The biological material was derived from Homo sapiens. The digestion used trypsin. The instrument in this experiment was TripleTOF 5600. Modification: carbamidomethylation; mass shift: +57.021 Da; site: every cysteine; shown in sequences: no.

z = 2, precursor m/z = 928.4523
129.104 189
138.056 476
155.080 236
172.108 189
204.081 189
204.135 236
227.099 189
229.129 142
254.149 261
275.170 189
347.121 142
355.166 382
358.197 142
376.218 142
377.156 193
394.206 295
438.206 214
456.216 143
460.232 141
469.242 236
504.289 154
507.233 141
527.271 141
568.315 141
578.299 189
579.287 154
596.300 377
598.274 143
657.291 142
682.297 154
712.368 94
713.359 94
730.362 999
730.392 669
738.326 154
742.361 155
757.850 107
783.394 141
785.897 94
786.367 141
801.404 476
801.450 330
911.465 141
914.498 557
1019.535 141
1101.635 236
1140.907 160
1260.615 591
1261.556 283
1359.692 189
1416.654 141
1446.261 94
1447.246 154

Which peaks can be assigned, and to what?
204.135	y2
275.170	y3
376.218	y4
730.362	y7
801.404	y8
914.498	y9
1260.615	y11
1359.692	y12
785.897	y15++
596.300	b7
712.368	y7-H2O
713.359	y7-NH3
783.394	y8-H2O
578.299	b7-H2O
738.326	b8-H2O
129.104	a2
254.149	int PGV

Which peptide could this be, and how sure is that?
VGEGPGVCWLAPEQTAGK
Confidence in the match: 99%
Also possible: n/a

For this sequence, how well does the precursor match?
Taking 928.4540 as the calculated m/z, the error equals -1.8 ppm.

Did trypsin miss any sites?
No missed sites.

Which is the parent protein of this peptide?
Aminopeptidase B (RNPEP, Q9H4A4), residues 144 to 161.

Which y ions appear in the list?
y2, y3, y4, y7, y8, y9, y11, y12 and y15.